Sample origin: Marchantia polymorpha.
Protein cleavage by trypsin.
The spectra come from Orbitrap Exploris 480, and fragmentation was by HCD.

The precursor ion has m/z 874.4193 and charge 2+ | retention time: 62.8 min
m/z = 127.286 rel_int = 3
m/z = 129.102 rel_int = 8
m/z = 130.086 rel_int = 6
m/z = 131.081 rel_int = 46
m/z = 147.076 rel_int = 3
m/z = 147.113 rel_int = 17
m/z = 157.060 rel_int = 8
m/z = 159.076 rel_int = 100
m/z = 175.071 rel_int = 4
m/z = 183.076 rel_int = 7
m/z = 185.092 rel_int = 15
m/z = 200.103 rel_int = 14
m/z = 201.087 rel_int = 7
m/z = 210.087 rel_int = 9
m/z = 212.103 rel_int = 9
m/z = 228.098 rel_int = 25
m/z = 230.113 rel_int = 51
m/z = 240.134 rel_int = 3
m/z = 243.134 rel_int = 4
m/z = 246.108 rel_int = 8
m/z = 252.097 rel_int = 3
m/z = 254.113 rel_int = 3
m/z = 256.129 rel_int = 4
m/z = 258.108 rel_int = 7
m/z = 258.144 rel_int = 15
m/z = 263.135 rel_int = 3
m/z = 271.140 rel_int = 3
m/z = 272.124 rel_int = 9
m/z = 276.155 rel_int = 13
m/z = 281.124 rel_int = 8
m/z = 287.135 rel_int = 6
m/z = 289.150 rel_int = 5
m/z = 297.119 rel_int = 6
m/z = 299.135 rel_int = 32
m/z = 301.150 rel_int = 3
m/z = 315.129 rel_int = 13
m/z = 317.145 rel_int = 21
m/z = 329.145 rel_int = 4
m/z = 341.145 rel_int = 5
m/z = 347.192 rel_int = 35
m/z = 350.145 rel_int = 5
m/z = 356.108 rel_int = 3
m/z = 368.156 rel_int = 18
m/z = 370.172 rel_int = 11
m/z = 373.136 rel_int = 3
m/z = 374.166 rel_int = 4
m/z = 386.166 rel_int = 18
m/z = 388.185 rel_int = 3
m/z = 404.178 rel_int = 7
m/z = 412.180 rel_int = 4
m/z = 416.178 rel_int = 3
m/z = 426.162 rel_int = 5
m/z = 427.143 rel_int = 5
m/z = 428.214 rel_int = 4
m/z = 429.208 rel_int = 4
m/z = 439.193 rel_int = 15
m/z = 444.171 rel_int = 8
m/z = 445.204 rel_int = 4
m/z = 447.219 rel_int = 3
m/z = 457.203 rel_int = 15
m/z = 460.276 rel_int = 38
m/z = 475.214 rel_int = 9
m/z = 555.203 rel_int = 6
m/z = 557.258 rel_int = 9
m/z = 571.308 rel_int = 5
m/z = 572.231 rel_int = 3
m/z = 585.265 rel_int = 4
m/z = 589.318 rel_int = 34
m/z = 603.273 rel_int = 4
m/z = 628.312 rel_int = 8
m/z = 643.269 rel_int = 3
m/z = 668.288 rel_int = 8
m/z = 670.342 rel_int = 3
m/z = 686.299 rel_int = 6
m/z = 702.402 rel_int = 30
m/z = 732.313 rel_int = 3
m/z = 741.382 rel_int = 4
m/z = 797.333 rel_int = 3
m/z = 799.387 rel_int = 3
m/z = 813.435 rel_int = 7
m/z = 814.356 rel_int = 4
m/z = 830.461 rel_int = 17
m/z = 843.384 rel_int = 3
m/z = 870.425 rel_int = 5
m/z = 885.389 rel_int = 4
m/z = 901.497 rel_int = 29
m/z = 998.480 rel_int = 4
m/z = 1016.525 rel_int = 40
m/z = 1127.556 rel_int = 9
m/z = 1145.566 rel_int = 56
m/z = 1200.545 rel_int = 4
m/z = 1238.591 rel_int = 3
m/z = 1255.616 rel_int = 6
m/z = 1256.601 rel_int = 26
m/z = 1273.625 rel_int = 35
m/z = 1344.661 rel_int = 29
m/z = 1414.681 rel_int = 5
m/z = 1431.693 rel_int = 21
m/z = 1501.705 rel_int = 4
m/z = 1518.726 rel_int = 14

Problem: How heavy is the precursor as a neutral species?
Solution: Taking the proton mass 1.00728 off the m/z and then multiplying by 2 gives 1746.824 Da.

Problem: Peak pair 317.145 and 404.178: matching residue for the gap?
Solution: Taking the difference yields 87.033, in agreement with serine (S), residue mass 87.032.

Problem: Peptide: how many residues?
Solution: Residue count: 17.

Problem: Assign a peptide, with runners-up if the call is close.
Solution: SAASSAQEDAQLELAEK, 0.99

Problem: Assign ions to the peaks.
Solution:
- y1-H2O, 129.102
- y1-NH3, 130.086
- a2, 131.081
- int. SS-CO, 147.076
- y1, 147.113
- int. SS-H2O, 157.060
- b2, 159.076
- int. SS, 175.071
- int. AE-H2O, 183.076
- int. AQ, 200.103
- int. AE, 201.087
- b3-H2O, 212.103
- int. ASS-H2O, 228.098
- b3, 230.113
- int. LE, 243.134
- int. ASS, 246.108
- int. QE, 258.108
- y2-H2O, 258.144
- y2, 276.155
- int. SAQ, 287.135
- a4, 289.150
- b4-H2O, 299.135
- int. DAQ, 315.129
- b4, 317.145
- int. AQE, 329.145
- y3, 347.192
- int. QED, 373.136
- int. SSAQ, 374.166
- b5-H2O, 386.166
- b5, 404.178
- int. SAQE, 416.178
- int. DAQL, 428.214
- int. AQED, 444.171
- a6, 447.219
- b6-H2O, 457.203
- y4, 460.276
- b6, 475.214
- y5-H2O, 571.308
- b7-H2O, 585.265
- y5, 589.318
- b7, 603.273
- y11-H2O^2, 628.312
- y6, 702.402
- b8, 732.313
- y7-NH3, 813.435
- y7, 830.461
- y8, 901.497
- y9, 1016.525
- y10-H2O, 1127.556
- y10, 1145.566
- y11-H2O, 1255.616
- y11-NH3, 1256.601
- y11, 1273.625
- y12, 1344.661
- y13, 1431.693
- y14-NH3, 1501.705
- y14, 1518.726

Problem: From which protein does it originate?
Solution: Kinesin motor domain-containing protein (AXG93_3242s1210, A0A176WHD9), residues 477 to 493 (other genes whose proteins hold it: 1).

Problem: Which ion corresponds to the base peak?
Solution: Peak m/z 159.076 -> b2: the first 2 residues (SA), charge 1+.

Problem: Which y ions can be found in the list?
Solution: y1, y2, y3, y4, y5, y6, y7, y8, y9, y10, y11, y12, y13 and y14.